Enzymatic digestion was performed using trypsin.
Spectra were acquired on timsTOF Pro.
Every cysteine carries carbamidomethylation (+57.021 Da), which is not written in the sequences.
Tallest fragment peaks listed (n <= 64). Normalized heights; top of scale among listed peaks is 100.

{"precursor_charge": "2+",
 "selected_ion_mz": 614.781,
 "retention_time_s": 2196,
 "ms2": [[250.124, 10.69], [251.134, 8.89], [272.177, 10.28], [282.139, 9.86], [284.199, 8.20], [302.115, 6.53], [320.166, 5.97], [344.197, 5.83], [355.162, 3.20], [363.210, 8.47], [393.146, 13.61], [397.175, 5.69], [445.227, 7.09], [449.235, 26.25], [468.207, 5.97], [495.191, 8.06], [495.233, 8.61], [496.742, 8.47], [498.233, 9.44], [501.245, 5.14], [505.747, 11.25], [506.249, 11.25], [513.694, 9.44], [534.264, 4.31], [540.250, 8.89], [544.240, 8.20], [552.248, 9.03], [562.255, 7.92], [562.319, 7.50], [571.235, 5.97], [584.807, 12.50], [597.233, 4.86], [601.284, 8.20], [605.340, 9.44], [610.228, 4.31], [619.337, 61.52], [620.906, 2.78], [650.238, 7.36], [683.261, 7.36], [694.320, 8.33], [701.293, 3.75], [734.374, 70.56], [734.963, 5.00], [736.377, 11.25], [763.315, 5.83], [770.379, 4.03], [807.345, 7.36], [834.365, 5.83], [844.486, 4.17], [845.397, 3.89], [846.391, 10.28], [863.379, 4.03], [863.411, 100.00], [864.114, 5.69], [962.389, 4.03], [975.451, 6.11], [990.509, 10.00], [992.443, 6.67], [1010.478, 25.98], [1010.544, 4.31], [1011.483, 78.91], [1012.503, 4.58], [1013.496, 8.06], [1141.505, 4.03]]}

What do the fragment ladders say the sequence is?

With m/z 614.781 and charge 2+, the precursor has a neutral mass of 1227.547 Da.

From the C-terminus, the y series, with water plus one proton (19.018) as its origin:
y(n) 449.235: +430.217 = unidentified residues
y(n) 562.319: +113.084 = L/I
y(n) 619.337: +57.018 = G
y(n) 734.374: +115.037 = D
y(n) 863.411: +129.037 = E
y(n) 1010.478: +147.067 = F
y(n) 1141.505: +131.027 = M
From the end of the y ladder to the whole peptide (MH+): 87.05 = S

b series (read from the N-terminus; start 1.007, a proton):
b(n) 495.191: +494.184 = unidentified residues
b(n) 610.228: +115.037 = D

That gives SMFEDGL(430.217 Da); these steps do not settle the rest. L is written for L/I.

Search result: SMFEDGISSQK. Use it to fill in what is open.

The gap of 430.217 is SSQK, calculated 430.218.
The whole peptide comes to 1227.544 Da, against 1227.547 measured.

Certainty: secure
What each peak is:
y3-H2O	344.197
y4	449.235
b4	495.191
y9-H2O++	496.742
y9++	505.747
y9++ isotope	506.249
y10-H2O++	562.255
y5	562.319
b5	610.228
y6	619.337
y7	734.374
y8-H2O	845.397
y8-NH3	846.391
y8	863.411
y9	1010.478
y10	1141.505